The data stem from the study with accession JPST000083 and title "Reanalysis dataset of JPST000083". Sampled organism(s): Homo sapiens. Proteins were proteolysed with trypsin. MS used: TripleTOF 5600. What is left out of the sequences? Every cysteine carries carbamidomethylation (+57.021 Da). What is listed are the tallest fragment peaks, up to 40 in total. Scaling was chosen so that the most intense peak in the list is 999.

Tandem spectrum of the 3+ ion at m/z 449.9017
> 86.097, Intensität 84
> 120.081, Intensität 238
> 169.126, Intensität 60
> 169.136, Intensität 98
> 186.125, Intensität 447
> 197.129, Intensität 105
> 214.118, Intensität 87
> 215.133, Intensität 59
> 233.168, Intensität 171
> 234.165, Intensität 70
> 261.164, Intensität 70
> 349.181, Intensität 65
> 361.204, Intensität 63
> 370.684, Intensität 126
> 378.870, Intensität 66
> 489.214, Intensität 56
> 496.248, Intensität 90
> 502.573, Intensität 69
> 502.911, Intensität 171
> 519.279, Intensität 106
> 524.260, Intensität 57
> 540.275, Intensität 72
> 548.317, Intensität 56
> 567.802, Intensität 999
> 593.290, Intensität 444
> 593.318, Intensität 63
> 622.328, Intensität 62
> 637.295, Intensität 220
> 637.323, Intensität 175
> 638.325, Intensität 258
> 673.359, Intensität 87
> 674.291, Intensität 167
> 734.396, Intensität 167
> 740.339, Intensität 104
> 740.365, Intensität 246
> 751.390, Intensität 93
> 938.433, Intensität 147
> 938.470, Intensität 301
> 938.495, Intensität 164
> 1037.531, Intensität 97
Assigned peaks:
ion	m/z
y10 2+	567.802
a2	186.125
y8	938.470
imm(F)	120.081
y6	734.396
y9 2+	519.279
y9	1037.531
b2	214.118
y10 3+	378.870
y4	548.317
First choice: NVPVGFGESWKK
Confidence: 90%
Alternatives: nothing close
Mods: none | Elemental formula: C63H94N16O17 | Cleavages seen: 5 of 11 | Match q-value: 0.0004 | From protein: Uracil-DNA glycosylase (UNG, P13051) | Residues: 89-100 | Protein's organism: Homo sapiens | Order not fixed by the main ion series: N1-V2, G5-F6, G7-E8, S9-K12